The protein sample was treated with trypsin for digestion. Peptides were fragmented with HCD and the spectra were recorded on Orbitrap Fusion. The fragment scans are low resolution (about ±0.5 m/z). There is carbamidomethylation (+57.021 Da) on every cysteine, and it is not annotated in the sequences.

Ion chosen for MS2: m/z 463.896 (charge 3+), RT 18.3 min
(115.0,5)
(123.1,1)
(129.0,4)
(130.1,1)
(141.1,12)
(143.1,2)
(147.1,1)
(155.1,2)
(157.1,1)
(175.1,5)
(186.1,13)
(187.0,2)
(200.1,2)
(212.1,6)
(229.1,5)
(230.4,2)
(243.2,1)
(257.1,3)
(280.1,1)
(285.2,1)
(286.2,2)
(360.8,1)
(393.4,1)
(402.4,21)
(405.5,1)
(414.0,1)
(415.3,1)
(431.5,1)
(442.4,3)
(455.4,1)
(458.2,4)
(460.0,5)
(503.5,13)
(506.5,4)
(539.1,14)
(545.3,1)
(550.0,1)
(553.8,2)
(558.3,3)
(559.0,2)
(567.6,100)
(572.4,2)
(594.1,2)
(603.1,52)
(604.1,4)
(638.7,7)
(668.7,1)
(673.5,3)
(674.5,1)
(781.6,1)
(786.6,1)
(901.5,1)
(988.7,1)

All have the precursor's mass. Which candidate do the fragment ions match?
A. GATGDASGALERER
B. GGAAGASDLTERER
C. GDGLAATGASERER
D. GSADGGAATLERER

Which one? B, GGAAGASDLTERER.

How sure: 99%
Peak annotations: 115.0 [b2]; 129.0 [b4++]; 175.1 [y1]; 186.1 [b3]; 229.1 [a4]; 257.1 [b4]; 402.4 [y6++ or y11+++]; 458.2 [precursor-H2O+++]; 503.5 [y8++]; 539.1 [y9++]; 558.3 [y10-H2O++]; 567.6 [y10++]; 603.1 [y11++]